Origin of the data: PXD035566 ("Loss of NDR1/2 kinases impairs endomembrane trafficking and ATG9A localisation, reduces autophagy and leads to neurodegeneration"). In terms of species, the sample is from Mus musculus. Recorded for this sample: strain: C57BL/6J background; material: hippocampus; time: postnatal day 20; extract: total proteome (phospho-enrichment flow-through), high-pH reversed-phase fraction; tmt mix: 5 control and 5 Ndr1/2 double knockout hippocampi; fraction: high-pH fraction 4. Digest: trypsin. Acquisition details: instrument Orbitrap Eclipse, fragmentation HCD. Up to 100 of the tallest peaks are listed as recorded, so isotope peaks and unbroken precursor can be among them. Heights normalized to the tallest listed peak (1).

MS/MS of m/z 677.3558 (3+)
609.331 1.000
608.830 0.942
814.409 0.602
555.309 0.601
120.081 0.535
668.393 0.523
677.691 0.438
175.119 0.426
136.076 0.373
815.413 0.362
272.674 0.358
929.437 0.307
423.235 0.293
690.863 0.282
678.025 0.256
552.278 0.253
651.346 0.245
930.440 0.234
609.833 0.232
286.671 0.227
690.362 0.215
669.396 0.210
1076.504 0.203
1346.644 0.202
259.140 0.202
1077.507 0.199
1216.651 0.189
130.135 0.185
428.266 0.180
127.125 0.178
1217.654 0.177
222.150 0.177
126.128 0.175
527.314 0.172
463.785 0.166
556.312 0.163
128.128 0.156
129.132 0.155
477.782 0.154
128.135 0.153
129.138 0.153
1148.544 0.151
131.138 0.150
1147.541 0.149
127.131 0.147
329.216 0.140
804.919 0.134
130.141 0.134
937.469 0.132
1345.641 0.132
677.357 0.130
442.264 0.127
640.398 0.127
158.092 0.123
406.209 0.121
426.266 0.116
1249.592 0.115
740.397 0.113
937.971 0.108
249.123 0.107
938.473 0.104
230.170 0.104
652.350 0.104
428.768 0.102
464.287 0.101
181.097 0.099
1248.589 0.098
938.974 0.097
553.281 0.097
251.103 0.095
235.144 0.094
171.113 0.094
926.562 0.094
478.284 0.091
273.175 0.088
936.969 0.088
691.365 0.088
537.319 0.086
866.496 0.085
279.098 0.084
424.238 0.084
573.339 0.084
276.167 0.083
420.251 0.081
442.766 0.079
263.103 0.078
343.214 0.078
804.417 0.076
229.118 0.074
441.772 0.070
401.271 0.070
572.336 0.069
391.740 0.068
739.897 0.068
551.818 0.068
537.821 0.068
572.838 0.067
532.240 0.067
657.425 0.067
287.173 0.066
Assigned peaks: y1 +R (175.119); y2 +T (276.167); y3 +F (423.235); y4 +E (552.278); y5 +V (651.346); y6 +Y (814.409); y7 +D (929.437); y8 +F (1076.504); y9 +A (1147.541); y10 +T (1248.589); y11 +P (1345.641); b2^2 +[+229.1629]-GR (222.150); b3 +E (572.336); b3^2 (286.671); b4^2 +L (343.214); b5^2 +P (391.740); b6^2 +T (442.264); b7^2 +A (477.782); b9 +FD (1216.651); b9^2 (608.830); b10^2 +Y (690.362); b11^2 +V (739.897); b12^2 +E (804.417); y1-NH3 (158.092); y2-NH3 (259.140); y3-NH3 (406.209); b2-NH3 (426.266); b3-NH3 (555.309); b4-NH3 (668.393); b6-NH3 (866.496); parent^3 (677.357); VE internal (229.118); FT internal (249.123); DY-CO internal (251.103); FD internal (263.103); DY internal (279.098); PTAFD internal (532.240); F immonium (120.081); Y immonium (136.076); tag ion (230.170); reporter (126.128); reporter (127.125); reporter (127.131); reporter (128.128); reporter (128.135); reporter (129.132); reporter (129.138); reporter (130.135); reporter (130.141); reporter (131.138); b3^2 M+1 (287.173); y3 M+1 (424.238); b6^2 M+1 (442.766); b7^2 M+1 (478.284); y4 M+1 (553.281); b3-NH3 M+1 (556.312); b9^2 M+1 (609.331); b9^2 M+2 (609.833); y5 M+1 (652.350); b4-NH3 M+1 (669.396); b10^2 M+1 (690.863); b10^2 M+2 (691.365); b11^2 M+1 (740.397); b12^2 M+1 (804.919); y6 M+1 (815.413); y7 M+1 (930.440); y8 M+1 (1077.507); y9 M+1 (1148.544); b9 M+1 (1217.654); y10 M+1 (1249.592); y11 M+1 (1346.644)
Plausible peptides:
1) [+229.1629]-GRELPTAFDYVEFTR (secure, 99%)
Mods: a TMT 6/10/11-plex tag on the N-terminus
Elemental formula: C90[13C]4H141N22[15N]O27
Error: -0.8 ppm
Matched intensity: 80%
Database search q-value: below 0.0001
Protein match: Spectrin alpha chain, non-erythrocytic 1 (Sptan1, P16546)
Protein positions: 2453-2467